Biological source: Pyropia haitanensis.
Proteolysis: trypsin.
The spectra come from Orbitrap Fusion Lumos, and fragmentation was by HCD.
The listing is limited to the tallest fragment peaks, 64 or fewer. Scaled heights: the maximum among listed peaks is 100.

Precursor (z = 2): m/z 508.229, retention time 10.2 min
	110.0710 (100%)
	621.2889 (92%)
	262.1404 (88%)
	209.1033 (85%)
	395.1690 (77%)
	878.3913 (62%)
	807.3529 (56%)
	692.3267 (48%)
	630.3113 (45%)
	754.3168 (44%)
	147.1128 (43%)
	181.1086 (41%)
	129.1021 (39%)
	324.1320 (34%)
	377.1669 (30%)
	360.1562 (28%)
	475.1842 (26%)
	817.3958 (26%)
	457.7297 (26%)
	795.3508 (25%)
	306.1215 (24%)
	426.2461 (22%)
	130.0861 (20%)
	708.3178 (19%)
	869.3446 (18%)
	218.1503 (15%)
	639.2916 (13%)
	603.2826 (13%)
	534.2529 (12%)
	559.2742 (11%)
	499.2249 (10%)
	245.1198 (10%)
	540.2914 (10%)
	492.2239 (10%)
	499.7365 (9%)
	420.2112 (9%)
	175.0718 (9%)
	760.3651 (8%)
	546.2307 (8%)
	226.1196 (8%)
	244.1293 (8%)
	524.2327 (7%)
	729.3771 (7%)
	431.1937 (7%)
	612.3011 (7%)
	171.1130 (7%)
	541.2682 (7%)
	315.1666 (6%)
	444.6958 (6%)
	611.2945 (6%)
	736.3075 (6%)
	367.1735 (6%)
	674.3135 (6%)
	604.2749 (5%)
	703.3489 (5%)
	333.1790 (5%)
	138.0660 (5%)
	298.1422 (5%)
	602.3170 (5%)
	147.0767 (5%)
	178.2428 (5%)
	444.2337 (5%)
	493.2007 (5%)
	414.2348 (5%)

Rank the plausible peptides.
HADAPFDDK
ID confidence: 99%

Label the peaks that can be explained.
imm H 110.0710
y5 621.2889
y2 262.1404
b2 209.1033
b4 395.1690
y8 878.3913
y7 807.3529
y6 692.3267
b7 754.3168
y1 147.1128
a2 181.1086
y1-H2O 129.1021
b3 324.1320
y3 377.1669
int PFD 360.1562
int PFDD 475.1842
b3-H2O 306.1215
y1-NH3 130.0861
b8 869.3446
b6 639.2916
y5-H2O 603.2826
parent-H2O++ 499.2249
b5 492.2239
y2-H2O 244.1293
y4 524.2327
int DAPF 431.1937
a6 611.2945
b7-H2O 736.3075
a4 367.1735
y6-H2O 674.3135

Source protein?
Sulfate adenylyltransferase (atps, Q60FC6, Pyropia yezoensis), residues 318 to 326 (other genes whose proteins hold it: 1).

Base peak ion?
The ion imm H accounts for m/z 110.0710: the immonium ion of histidine.

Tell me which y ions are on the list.
y1, y2, y3, y4, y5, y6, y7 and y8.

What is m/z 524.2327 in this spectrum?
What appears at m/z 524.2327 is y4, namely the last 4 residues (FDDK), charge 1+.